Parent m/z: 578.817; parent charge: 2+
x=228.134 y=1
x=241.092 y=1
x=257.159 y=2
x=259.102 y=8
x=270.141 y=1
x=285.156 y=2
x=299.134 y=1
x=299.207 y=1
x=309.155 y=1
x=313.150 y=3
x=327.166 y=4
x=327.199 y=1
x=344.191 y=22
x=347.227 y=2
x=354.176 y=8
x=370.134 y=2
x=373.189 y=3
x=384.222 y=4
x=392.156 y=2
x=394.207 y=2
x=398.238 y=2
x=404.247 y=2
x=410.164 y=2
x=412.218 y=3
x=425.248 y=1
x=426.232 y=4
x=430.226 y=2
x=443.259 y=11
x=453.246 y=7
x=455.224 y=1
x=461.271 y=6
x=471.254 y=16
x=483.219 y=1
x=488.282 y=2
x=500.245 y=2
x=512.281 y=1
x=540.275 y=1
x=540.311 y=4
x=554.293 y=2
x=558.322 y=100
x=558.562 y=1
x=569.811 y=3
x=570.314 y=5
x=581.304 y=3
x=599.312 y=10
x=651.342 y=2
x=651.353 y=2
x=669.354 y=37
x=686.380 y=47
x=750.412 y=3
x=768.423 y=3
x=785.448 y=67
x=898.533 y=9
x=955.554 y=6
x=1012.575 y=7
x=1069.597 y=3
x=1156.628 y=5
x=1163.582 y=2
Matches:
  SGGGLVQPGGSLK, confident
Modified residues: none | Theoretical neutral mass: 1155.6248 Da | Matched intensity: 83% | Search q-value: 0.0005 | Protein's organism: Rattus norvegicus | Measured neutral mass: 1155.619 Da
Explained peaks:
558.322 y(6)
785.448 y(8)
686.380 y(7)
669.354 y(7)-NH3
471.254 b(6)
443.259 y(5)-H2O
599.312 b(7)
898.533 y(9)
354.176 b(5)-H2O
259.102 b(4)
1012.575 y(11)
453.246 b(6)-H2O
955.554 y(10)
461.271 y(5)
1156.628 precursor
384.222 y(8)-H2O(2+)
540.311 y(6)-H2O
412.218 internal-PGGSL
569.811 precursor-H2O(2+)
581.304 b(7)-H2O
768.423 y(8)-NH3
1069.597 y(12)
285.156 internal-GGGL
347.227 y(3)
404.247 y(4)
398.238 internal-GLVQ
299.134 internal-PGGS
228.134 internal-VQ
241.092 b(4)-H2O
327.199 internal-GGLV

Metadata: This one is from Rattus norvegicus. Mesenteric arteries (100 µg) immunoprecipitated with anti-acetylated tubulin antibodies, eluted, modified FASP, trypsin plus Glu-C digestion, STAGE-tip cleanup; timsTOF Pro LC-MS/MS. Experimental condition: material: mesenteric artery; extract: anti-acetylated tubulin immunoprecipitation, trypsin and Glu-C digest. The peptides come from proteins digested with trypsin. The spectra were recorded on timsTOF Pro. Fragments with a clear isotope pattern were recalculated as singly charged ions.